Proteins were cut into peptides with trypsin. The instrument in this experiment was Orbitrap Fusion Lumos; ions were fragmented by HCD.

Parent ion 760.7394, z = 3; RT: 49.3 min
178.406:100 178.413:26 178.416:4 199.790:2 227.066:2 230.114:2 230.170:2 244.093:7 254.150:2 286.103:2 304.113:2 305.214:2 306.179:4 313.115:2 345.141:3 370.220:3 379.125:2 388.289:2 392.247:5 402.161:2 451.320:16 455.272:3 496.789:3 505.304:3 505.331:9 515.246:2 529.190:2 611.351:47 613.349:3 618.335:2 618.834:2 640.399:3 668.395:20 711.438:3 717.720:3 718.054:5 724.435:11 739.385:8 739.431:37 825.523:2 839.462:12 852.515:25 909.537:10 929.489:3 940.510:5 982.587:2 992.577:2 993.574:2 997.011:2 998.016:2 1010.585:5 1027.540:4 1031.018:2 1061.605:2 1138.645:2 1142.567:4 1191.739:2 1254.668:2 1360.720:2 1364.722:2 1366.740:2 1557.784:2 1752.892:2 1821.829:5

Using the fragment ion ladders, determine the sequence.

Charge 3+ and m/z 760.7394 put the neutral mass of the precursor at 2279.196 Da.

From a start of water plus a proton (19.018), the y ions read from the C-terminal end:
y1 451.320: +432.302 = K(+304.21)
y2 611.351: +160.031 = C(+57.02)
y3 724.435: +113.084 = L/I
y4 839.462: +115.027 = D
y5 940.510: +101.048 = T
y6 1027.540: +87.030 = S
y7 1142.567: +115.027 = D
Taking the last y ion from MH+ leaves 1137.64 = an unassigned stretch

b-ion series, N-terminus onward, starting at 1.007 (a proton):
b1 392.247: +391.240 = S with the terminal +304.21
b2 505.331: +113.084 = L/I
b3 668.395: +163.064 = Y
b4 739.431: +71.036 = A
b5 852.515: +113.084 = L/I
b6 909.537: +57.022 = G
b7 1010.585: +101.048 = T
b8 1138.645: +128.060 = Q

The matching sequence is [TMTpro]-SLYALGTQDSTDIC[Carbamidomethyl]K[TMTpro], which has a calculated mass of 2279.196 Da. The masses do not tell L from I, so that choice is not read from the ladders.

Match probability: 99%
Ion assignments:
451.32: y_1
611.35: y_2
306.18: y_2 2+
724.44: y_3
839.46: y_4
940.51: y_5
1027.54: y_6
1142.57: y_7
392.25: b_1
505.33: b_2
668.40: b_3
739.43: b_4
852.52: b_5
909.54: b_6
1010.59: b_7
1138.65: b_8
992.58: b_7-H2O
640.40: a_3
711.44: a_4
982.59: a_7
230.11: internal-TQ
244.09: internal-QD
286.10: internal-DST-H2O
304.11: internal-DST
345.14: internal-TQD
402.16: internal-GTQD
305.21: intact tag
993.57: b_7-H2O iso1